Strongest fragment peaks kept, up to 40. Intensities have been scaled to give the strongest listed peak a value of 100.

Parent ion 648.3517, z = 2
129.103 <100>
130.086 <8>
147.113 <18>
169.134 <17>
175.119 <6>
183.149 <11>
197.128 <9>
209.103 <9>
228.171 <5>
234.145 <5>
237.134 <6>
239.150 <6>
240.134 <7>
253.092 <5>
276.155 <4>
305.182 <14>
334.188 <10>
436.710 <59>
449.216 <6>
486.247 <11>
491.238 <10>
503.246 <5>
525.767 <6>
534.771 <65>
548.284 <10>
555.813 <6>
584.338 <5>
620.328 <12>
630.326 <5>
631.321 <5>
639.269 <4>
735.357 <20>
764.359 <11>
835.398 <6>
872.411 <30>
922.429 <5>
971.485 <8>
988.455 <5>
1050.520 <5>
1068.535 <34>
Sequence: PVHDVTDASKVK, 99%
Modifications: none
Formula: C56H94N16O19
Calculated mass: 1294.6881 Da
Cleavages seen: 9 of 11
Species: Homo sapiens
Precursor neutral mass: 1294.689 Da
Fragment ions: 147.113 -> y_1, 197.128 -> b_2, 334.188 -> b_3, 449.216 -> b_4, 548.284 -> b_5, 764.359 -> b_7, 835.398 -> b_8, 922.429 -> b_9, 1050.520 -> b_10, 525.767 -> b_10++, 129.103 -> y_1-H2O, 130.086 -> y_1-NH3, 228.171 -> y_2-H2O, 631.321 -> b_6-H2O, 169.134 -> a_2

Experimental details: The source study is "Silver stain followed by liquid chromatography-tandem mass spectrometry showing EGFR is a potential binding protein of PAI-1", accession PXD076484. In terms of species, the sample is from Homo sapiens. Sample details: strain: Panc-1; material: pancreatic ductal adenocarcinoma cells; treatment: pull-down with bait Flag-PAI-1; extract: anti-Flag immunoprecipitate. Digestion of the proteins employed trypsin. The measurements used Q Exactive Plus as the mass spectrometer and HCD for fragmentation.